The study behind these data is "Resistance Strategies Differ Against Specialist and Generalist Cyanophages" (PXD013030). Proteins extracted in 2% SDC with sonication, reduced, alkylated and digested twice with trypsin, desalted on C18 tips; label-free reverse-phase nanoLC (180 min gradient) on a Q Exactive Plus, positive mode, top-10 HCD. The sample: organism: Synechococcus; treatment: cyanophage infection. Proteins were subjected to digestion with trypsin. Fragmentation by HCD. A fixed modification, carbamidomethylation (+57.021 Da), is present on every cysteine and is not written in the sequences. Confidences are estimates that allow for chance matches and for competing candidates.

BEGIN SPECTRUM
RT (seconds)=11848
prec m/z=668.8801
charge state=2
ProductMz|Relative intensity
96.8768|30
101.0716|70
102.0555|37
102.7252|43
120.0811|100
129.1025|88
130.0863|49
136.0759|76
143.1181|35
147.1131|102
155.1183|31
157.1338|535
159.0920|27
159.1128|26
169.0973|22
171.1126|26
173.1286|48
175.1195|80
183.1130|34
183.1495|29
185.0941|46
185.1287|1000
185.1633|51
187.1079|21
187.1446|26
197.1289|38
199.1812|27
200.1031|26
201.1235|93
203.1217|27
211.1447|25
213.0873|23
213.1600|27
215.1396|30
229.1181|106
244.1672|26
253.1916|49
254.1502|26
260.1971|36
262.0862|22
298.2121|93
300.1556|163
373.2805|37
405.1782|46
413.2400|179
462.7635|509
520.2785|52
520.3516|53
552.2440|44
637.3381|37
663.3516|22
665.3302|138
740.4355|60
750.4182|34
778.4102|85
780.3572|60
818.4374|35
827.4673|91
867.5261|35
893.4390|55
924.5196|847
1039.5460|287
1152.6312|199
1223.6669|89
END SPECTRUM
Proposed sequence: IALDPSGYFLIK [firm]
Mods: none
Calculated mass: 1335.7438 Da
Matched intensity: 80%
Bond coverage: 10 of 11
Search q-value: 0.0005
Cleavage: one end was not made by the enzyme
Stretches of unproven order: G7-Y8
Fragment matches: 185.1287: b2, 924.5196: y8, 157.1338: a2, 462.7635: y8²⁺, 1039.5460: y9, 1152.6312: y10, 413.2400: b4, 300.1556: ALD internal, 665.3302: PSGYFL internal, 229.1181: LD internal, 147.1131: y1, 120.0811: imm(F), 298.2121: b3, 201.1235: LD-CO internal, 827.4673: y7, 1223.6669: y11, 129.1025: y1-H2O, 136.0759: imm(Y), 740.4355: y6, 520.3516: y4, 520.2785: y9²⁺, 130.0863: y1-NH3, 405.1782: PSGY internal, 185.0941: PS internal, 552.2440: PSGYF internal, 373.2805: y3, 260.1971: y2, 213.0873: DP internal